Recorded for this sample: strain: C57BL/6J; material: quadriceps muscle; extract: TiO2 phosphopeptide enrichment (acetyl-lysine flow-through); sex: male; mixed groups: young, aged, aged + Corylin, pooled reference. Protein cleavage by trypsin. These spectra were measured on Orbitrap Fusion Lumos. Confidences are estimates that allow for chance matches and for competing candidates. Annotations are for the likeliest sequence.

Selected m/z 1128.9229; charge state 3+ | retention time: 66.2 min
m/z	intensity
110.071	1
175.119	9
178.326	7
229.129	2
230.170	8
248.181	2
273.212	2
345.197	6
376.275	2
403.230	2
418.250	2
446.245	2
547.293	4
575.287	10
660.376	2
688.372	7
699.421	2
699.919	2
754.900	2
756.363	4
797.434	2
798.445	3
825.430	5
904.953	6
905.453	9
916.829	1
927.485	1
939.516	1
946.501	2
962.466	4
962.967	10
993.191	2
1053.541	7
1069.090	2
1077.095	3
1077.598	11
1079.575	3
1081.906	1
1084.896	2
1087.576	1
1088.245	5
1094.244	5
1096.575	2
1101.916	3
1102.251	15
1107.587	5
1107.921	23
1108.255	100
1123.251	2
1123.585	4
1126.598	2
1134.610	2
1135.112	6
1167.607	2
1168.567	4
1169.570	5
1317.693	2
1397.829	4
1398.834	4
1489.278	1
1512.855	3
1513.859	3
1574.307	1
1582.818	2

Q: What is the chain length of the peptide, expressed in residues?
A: 25 residues long.

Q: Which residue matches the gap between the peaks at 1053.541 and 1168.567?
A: The step is 115.026; aspartate (D) has residue mass 115.027 and matches it.

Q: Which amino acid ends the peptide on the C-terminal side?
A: Arginine (R).

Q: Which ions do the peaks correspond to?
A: Imm-H at 110.071, y1 at 175.119, tag ion at 230.170, b1 at 345.197, y3 at 403.230, a2 at 418.250, b2 at 446.245, a3 at 547.293, b3 at 575.287, a4 at 660.376, b4 at 688.372, b11 2+ at 754.900, a5 at 797.434, y7-CH4SO at 798.445, b5 at 825.430, b14 2+ at 904.953, b14 2+ iso1 at 905.453, y8-CH4SO at 927.485, b15 2+ at 962.466, b15 2+ iso1 at 962.967, b7 at 1053.541, prec-CH4SO 3+ at 1107.587, prec-NH3 3+ at 1123.251, prec-NH3 3+ iso1 at 1123.585, b8 at 1168.567, b8 iso1 at 1169.570, y10-CH4SO at 1397.829, y10-CH4SO iso1 at 1398.834, y11-CH4SO at 1512.855, y11-CH4SO iso1 at 1513.859

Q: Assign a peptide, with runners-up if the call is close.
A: (+229.16)-DTQ(+0.98)LHLDDALRGQDDLK(+229.16)EQLAM(+15.99)VER
Est. probability: 99%

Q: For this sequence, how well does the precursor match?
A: Computed m/z 1128.9205, giving +2.1 ppm error.